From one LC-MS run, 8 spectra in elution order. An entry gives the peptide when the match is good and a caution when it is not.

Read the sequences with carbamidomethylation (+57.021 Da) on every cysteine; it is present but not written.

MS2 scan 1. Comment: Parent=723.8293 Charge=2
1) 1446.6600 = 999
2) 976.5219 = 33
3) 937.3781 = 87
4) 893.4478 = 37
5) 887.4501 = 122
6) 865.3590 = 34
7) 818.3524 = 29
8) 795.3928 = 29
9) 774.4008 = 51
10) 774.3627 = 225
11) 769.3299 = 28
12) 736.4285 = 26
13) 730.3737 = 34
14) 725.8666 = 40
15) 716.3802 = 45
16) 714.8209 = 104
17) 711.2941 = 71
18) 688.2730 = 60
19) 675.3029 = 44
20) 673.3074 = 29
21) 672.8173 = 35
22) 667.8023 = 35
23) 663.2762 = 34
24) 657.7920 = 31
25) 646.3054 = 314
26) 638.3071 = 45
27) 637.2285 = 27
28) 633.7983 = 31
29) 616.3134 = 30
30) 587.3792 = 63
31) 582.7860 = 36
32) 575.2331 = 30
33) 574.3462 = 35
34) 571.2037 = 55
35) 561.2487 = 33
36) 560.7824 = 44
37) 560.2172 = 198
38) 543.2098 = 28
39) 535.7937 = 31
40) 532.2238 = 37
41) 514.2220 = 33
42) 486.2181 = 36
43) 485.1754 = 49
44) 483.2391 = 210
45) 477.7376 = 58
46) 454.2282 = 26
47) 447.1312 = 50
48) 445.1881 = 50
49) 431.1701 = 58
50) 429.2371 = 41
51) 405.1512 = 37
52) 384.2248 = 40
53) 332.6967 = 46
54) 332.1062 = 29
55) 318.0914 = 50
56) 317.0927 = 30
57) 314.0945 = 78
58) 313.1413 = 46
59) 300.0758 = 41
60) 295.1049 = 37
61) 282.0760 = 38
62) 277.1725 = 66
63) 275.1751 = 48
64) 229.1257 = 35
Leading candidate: LDSDEIQYGGHGR, probability 70%; or another sequence or form, probability 30%
Measured neutral mass: 1445.644 Da
Fragment assignments:
int. DSD 318.0914
int. SDE 332.1062
b_4 431.1701
y_5 483.2391
int. DEIQ 486.2181
a_5 532.2238
b_5 560.2172
y_6 646.3054
b_6 673.3074
precursor-H2O 2+ 714.8209
y_7 774.3627
y_8 887.4501
precursor 1446.6600

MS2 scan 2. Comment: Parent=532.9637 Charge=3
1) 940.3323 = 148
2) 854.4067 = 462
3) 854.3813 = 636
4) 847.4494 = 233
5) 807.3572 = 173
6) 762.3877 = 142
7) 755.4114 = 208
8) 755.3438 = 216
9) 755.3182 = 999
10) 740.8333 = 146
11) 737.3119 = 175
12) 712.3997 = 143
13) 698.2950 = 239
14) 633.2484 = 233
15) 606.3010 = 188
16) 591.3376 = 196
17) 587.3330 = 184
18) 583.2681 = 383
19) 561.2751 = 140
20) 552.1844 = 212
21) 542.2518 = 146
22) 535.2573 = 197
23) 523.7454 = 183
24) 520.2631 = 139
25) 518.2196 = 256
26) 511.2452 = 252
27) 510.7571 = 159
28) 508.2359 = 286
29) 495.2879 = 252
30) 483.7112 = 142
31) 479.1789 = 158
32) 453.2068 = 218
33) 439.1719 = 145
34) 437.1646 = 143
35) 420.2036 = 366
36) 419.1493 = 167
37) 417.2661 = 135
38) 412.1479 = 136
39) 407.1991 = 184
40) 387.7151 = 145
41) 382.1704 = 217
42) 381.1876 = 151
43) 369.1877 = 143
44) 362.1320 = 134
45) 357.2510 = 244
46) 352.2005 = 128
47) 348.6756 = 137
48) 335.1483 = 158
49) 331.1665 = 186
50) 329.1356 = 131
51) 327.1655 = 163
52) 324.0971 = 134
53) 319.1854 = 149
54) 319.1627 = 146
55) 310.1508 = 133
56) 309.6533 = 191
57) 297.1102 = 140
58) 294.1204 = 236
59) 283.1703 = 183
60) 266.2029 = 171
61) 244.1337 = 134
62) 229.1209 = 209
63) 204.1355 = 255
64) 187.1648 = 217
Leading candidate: no confident match
Measured neutral mass: 1595.869 Da

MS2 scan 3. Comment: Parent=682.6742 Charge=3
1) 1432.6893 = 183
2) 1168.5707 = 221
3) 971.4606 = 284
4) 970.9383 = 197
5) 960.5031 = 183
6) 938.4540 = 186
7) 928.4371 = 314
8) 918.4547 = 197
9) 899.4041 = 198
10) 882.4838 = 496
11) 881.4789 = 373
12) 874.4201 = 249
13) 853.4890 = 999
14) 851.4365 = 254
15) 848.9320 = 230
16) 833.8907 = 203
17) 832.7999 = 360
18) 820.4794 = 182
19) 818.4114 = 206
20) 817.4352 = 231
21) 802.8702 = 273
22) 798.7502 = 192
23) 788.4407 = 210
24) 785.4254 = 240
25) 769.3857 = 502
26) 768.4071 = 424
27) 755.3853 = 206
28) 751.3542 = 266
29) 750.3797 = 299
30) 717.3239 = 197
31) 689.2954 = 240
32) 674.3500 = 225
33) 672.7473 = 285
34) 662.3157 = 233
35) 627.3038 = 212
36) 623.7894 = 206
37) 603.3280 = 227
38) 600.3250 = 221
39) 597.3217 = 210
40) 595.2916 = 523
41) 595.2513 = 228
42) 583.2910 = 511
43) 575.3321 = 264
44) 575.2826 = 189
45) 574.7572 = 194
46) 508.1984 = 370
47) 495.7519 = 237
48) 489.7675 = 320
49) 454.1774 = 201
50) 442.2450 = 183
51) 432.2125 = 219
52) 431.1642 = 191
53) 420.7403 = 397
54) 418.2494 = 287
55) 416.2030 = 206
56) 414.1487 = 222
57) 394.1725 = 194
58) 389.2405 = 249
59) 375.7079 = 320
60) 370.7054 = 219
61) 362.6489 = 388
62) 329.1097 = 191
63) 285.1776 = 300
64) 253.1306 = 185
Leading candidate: no peptide assigned
Measured neutral mass: 2045.001 Da

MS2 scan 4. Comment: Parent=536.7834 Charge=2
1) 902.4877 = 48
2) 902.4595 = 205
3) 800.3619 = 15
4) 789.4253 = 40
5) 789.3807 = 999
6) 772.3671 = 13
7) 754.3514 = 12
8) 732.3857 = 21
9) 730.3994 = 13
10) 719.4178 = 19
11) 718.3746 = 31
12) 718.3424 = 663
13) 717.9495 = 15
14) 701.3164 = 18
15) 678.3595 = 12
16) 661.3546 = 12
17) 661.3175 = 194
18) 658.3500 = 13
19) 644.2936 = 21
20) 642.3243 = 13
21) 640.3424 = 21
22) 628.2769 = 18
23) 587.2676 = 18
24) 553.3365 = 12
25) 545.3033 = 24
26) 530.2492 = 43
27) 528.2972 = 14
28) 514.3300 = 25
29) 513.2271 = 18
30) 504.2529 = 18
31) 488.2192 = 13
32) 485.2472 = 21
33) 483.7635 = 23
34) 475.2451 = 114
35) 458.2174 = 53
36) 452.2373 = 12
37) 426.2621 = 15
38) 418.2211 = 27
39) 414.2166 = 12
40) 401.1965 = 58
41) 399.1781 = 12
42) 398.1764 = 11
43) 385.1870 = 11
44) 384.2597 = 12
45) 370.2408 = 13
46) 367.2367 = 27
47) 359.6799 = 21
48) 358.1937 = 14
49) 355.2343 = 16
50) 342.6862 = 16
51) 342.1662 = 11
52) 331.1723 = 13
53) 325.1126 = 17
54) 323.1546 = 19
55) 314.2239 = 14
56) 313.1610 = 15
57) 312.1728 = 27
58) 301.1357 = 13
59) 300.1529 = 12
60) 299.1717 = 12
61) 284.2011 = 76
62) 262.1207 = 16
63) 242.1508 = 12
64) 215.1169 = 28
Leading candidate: unknown
Measured neutral mass: 1071.552 Da

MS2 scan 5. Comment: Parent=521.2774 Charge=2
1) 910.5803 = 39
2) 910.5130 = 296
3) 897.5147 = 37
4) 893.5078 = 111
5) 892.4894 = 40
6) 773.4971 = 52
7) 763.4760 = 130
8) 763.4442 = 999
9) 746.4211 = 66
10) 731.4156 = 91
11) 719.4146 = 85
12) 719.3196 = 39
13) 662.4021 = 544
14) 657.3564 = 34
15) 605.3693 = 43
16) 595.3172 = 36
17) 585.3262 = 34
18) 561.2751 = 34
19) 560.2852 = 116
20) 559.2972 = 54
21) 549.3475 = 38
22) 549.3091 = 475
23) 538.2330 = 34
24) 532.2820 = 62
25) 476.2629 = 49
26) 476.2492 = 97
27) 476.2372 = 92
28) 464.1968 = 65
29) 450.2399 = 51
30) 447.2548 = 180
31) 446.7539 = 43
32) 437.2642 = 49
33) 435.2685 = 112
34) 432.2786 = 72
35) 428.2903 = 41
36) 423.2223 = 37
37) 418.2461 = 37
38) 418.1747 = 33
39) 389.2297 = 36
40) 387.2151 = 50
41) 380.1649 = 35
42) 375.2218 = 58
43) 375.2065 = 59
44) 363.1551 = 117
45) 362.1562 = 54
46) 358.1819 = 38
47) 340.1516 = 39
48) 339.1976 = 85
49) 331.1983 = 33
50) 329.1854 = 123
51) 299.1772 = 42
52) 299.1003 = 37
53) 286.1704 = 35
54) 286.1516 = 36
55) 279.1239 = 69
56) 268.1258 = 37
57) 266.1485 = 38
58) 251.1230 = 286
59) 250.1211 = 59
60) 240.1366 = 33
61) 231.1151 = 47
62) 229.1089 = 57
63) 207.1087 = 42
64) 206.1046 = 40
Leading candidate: MFTINFLR, probability 90%
Explained intensity: 55%
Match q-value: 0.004
Measured neutral mass: 1040.540 Da
Stretches of unproven order: F6-R8
Fragment assignments:
a_2 251.1230
b_3-H2O 362.1562
b_3 380.1649
y_3-NH3 418.2461
y_3 435.2685
y_7-H2O 2+ 446.7539
y_7-NH3 2+ 447.2548
int. FTIN 476.2492
y_4-NH3 532.2820
y_4 549.3091
y_5 662.4021
y_6-NH3 746.4211
y_6 763.4442
y_7-H2O 892.4894
y_7 910.5130

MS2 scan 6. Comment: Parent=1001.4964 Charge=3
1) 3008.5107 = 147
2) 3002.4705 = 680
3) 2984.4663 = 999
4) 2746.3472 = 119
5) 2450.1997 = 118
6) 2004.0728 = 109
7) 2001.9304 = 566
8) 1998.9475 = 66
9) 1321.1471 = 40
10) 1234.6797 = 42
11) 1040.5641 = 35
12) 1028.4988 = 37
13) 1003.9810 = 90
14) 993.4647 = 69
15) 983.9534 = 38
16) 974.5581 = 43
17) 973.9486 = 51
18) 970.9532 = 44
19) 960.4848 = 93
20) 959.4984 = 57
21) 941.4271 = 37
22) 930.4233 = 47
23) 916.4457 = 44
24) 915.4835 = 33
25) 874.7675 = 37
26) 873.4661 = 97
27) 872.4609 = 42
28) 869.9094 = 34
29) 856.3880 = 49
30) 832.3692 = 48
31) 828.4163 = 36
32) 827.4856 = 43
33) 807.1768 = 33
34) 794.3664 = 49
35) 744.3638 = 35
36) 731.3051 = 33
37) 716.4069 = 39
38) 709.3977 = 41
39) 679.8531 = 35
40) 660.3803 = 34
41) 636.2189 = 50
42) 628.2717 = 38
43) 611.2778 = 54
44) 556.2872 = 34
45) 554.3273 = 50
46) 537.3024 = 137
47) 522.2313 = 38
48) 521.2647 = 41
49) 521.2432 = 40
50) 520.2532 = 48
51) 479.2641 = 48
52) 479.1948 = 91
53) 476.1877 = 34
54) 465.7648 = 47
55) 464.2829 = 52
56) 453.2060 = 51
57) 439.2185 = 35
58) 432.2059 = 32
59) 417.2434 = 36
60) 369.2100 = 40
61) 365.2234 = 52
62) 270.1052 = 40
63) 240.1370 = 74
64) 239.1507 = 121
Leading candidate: unknown
Measured neutral mass: 3001.467 Da

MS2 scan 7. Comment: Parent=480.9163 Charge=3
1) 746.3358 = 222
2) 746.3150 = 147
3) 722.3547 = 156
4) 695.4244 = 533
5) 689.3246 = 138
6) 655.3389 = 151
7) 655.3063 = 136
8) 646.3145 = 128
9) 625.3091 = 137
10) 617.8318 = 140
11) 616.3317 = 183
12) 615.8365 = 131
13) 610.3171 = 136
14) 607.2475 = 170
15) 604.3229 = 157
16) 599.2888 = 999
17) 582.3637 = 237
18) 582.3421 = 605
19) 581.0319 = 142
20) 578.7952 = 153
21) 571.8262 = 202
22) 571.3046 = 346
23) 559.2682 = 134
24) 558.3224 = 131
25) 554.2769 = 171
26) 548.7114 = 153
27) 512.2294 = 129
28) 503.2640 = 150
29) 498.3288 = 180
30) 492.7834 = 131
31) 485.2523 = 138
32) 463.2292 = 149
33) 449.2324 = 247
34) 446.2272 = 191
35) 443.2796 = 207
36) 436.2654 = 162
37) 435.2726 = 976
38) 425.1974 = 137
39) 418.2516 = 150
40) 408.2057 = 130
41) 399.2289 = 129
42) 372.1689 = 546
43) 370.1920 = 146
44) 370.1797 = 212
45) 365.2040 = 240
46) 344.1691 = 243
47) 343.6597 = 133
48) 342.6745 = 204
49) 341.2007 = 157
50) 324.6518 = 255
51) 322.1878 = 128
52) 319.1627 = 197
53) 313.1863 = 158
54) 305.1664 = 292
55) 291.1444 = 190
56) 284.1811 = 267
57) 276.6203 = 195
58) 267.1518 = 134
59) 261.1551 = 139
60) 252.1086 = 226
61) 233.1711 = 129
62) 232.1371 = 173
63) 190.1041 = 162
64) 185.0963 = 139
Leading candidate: SFHLNM(+15.99)LFLFR, probability 90%
Explained intensity: 41%
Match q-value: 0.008
Measured neutral mass: 1439.727 Da
Stretches of unproven order: S1-H3, F10-R11
Fragment assignments:
b_5-H2O 2+ 291.1444
y_2-NH3 305.1664
y_2 322.1878
a_3 344.1691
b_3 372.1689
y_3-NH3 418.2516
y_3 435.2726
b_4 485.2523
int. HLNM(+15.99) 512.2294
a_5 571.3046
y_4 582.3421
b_5 599.2888
b_10-NH3 2+ 625.3091
y_5 695.4244
b_6 746.3358

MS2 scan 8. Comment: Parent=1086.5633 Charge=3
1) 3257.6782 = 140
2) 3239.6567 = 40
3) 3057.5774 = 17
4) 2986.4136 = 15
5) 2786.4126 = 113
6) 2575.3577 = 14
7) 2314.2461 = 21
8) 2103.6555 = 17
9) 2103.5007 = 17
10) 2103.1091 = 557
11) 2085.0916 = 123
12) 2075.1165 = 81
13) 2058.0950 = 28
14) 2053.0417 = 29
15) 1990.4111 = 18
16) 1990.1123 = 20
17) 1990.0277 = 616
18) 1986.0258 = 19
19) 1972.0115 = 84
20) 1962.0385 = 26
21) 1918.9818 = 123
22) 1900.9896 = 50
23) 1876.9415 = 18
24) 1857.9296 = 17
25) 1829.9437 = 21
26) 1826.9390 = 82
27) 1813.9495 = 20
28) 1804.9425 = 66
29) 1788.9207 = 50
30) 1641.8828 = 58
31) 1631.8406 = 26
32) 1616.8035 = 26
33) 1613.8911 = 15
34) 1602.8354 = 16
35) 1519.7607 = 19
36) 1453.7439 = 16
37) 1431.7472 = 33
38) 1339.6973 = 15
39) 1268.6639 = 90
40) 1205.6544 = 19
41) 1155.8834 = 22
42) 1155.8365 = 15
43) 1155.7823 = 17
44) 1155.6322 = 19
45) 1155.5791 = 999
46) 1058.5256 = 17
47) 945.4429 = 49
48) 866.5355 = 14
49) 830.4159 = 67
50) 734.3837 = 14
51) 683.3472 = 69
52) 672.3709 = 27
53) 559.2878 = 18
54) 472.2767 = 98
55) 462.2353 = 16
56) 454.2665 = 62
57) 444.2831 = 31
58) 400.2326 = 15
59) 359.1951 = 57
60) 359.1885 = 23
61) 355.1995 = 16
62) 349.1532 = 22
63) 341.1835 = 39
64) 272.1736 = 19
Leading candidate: unassigned
Measured neutral mass: 3256.668 Da

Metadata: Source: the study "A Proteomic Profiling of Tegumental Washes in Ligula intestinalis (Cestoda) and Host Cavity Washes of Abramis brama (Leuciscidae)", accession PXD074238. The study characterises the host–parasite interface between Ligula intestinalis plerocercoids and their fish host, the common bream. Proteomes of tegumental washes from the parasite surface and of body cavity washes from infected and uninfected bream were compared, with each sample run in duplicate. Proteolysis was carried out with trypsin. Instrument of acquisition: timsTOF Pro.